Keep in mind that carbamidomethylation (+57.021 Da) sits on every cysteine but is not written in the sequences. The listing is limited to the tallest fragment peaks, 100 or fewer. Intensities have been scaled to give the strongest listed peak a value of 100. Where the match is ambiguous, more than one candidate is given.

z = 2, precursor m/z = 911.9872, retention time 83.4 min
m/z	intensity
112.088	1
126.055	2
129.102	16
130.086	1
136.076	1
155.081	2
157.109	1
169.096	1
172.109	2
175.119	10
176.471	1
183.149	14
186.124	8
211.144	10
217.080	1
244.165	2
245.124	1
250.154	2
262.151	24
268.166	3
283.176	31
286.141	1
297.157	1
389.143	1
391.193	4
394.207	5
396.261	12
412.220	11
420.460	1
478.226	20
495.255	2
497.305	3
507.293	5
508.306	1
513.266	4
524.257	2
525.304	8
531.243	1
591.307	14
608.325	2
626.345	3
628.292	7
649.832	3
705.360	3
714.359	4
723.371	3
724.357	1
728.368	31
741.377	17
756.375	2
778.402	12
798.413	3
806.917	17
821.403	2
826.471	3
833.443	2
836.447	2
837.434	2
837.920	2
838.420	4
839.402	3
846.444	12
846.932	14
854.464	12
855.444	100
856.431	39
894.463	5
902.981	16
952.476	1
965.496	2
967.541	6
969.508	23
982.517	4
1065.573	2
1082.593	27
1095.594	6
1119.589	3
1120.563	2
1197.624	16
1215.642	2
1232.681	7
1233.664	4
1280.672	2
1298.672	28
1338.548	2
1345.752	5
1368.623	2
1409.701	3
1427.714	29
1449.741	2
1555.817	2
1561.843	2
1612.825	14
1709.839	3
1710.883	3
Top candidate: IPGKETDLLQHLSESR (confidence 99%)
Modified residues: none
Chemical formula: C78H131N23O27
Calculated monoisotopic mass: 1821.9585 Da
Error: +0.8 ppm
Intensity explained: 88%
Bonds covered: 15 of 15
Source protein: Carnitine O-palmitoyltransferase 1, muscle isoform (Cpt1b, Q924X2)
Residues: 318-333
Neutral mass: 1821.960 Da
Order not fixed by the main ion series: none
Peak annotations: 175.12: y1, 262.15: y2, 391.19: y3, 478.23: y4, 591.31: y5, 728.37: y6, 856.43: y7, 969.51: y8, 1082.59: y9, 1197.62: y10, 1298.67: y11, 649.83: y11^2, 1427.71: y12, 714.36: y12^2, 1555.82: y13, 778.40: y13^2, 1612.83: y14, 806.92: y14^2, 855.44: y15^2, 211.14: b2, 268.17: b3, 396.26: b4, 525.30: b5, 626.35: b6, 741.38: b7, 854.46: b8, 967.54: b9, 1095.59: b10, 1345.75: b12, 157.11: y1-H2O, 245.12: y2-NH3, 838.42: y7-H2O, 839.40: y7-NH3, 952.48: y8-NH3, 1065.57: y9-NH3, 1280.67: y11-H2O, 1409.70: y12-H2O, 705.36: y12-H2O^2, 798.41: y14-NH3^2, 846.44: y15-H2O^2, 846.93: y15-NH3^2, 250.15: b3-H2O, 507.29: b5-H2O, 723.37: b7-H2O, 724.36: b7-NH3, 836.45: b8-H2O, 837.43: b8-NH3, 1215.64: b11-NH3, 608.33: b11-NH3^2, 183.15: a2, 497.31: a5, 826.47: a8, 902.98: parent-H2O^2, 155.08: PG internal, 186.12: GK internal, 217.08: TD internal, 283.18: PGK internal, 412.22: PGKE internal, 513.27: PGKET internal, 628.29: PGKETD internal, 112.09: imm(R-NH3)

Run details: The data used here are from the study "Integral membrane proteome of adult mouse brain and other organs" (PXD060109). The sample was sourced from Mus musculus. Conditions of this sample: genotype: wild type; material: heart; extract: integral membrane fraction (carbonate-extracted); time: adult. Cleaved with trypsin.